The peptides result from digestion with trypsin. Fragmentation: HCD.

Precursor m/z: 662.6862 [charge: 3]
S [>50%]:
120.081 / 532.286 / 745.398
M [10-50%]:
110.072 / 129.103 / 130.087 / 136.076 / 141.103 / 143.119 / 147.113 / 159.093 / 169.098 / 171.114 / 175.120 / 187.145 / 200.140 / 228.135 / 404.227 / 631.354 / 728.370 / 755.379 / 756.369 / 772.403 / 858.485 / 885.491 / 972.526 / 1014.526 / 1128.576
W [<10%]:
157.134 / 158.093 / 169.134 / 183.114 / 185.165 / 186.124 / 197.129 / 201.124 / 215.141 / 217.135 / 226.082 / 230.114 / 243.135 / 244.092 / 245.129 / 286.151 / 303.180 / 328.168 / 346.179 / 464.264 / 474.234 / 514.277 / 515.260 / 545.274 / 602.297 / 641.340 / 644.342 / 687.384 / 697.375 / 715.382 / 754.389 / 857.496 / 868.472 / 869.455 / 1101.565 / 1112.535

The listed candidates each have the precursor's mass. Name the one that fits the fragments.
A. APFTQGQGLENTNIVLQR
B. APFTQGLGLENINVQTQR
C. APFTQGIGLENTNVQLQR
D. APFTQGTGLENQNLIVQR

Select B (APFTQGLGLENINVQTQR). Matched ions (b and y): 5 for A, 17 for B, 13 for C and 5 for D.

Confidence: high
Fragment annotation:
mz,ion
175.12,y1
303.18,y2
404.23,y3
532.29,y4
631.35,y5
745.40,y6
858.49,y7
972.53,y8
1101.57,y9
169.10,b2
545.27,b5
602.30,b6
715.38,b7
772.40,b8
885.49,b9
1014.53,b10
1128.58,b11
158.09,y1-NH3
286.15,y2-NH3
514.28,y4-H2O
515.26,y4-NH3
728.37,y6-NH3
697.38,b7-H2O
754.39,b8-H2O
755.38,b8-NH3
141.10,a2
687.38,a7
857.50,a9
143.12,internal-GL-CO
171.11,internal-GL
200.14,internal-NI-CO
215.14,internal-LE-CO
217.14,internal-PF-CO
226.08,internal-EN-H2O
228.14,internal-NI
230.11,internal-TQ
243.14,internal-LE
244.09,internal-EN
245.13,internal-PF
328.17,internal-PFT-H2O
346.18,internal-PFT
474.23,internal-PFTQ
644.34,internal-PFTQGL
120.08,imm(F)